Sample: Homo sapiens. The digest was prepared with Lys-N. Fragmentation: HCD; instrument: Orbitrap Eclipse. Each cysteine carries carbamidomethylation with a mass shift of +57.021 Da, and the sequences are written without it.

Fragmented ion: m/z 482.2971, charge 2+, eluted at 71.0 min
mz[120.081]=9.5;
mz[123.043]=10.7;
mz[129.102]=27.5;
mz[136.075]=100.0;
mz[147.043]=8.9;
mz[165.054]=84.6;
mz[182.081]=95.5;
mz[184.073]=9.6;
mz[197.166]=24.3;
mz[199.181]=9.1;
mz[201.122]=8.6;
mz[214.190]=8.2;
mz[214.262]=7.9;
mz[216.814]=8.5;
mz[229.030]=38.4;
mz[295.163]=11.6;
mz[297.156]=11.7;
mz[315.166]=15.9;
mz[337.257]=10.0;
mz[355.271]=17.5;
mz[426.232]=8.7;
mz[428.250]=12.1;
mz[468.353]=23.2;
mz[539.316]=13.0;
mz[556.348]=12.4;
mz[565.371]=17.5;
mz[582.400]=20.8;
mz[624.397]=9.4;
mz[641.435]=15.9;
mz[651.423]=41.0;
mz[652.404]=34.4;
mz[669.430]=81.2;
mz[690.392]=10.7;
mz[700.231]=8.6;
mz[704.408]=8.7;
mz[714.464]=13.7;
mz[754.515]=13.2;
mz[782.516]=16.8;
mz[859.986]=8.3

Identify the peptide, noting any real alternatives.
KLIINSLY, 99%

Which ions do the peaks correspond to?
136.08 [imm. Y] | 182.08 [y1] | 201.12 [int. SL] | 214.19 [a2] | 295.16 [y2] | 297.16 [int. INS-H2O] | 315.17 [int. INS] | 337.26 [b3-H2O] | 355.27 [b3] | 428.25 [int. IINS] | 468.35 [b4] | 565.37 [b5-NH3] | 582.40 [b5] | 641.44 [a6] | 651.42 [b6-H2O] | 652.40 [b6-NH3] | 669.43 [b6] | 704.41 [y6-H2O] | 754.52 [a7] | 782.52 [b7]

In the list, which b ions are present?
b3, b4, b5, b6 and b7.